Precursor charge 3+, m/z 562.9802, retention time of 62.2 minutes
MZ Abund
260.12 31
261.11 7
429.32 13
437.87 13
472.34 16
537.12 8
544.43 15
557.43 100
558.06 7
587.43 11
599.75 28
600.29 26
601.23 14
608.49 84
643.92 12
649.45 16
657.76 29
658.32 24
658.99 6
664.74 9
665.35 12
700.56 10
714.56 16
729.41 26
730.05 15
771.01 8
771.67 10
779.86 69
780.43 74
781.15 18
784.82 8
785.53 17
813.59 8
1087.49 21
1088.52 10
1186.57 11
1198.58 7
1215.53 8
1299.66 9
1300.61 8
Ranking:
#1 KTEDREDLIDVLLK: 99%
Modifications: none
Theoretical neutral mass: 1685.9200 Da
Precursor mass error: -0.7 ppm
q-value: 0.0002
Order not fixed by the main ion series: D4-D7, L13-K14
Explained peaks: 260.12 y2; 472.34 y4; 587.43 y5; 700.56 y6; 813.59 y7; 665.35 y11++; 729.41 y12++; 779.86 y13++; 437.87 b7++; 1215.53 b10; 608.49 b10++; 657.76 b11++; 714.56 b12++; 1198.58 b10-NH3; 599.75 b10-NH3++ or b10-H2O++; 771.01 b13++ or y13-H2O++

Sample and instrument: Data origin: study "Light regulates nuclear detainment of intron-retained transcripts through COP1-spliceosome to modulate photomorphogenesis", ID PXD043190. The biological material was derived from Arabidopsis thaliana. Sample conditions: genotype: DCS6 overexpression (YFP tag); treatment: immunoprecipitation bait DCS6 (YFP tag). enzyme=trypsin. Setup: Orbitrap Fusion, HCD. Fragment masses are of low resolution, good to about 0.5 m/z.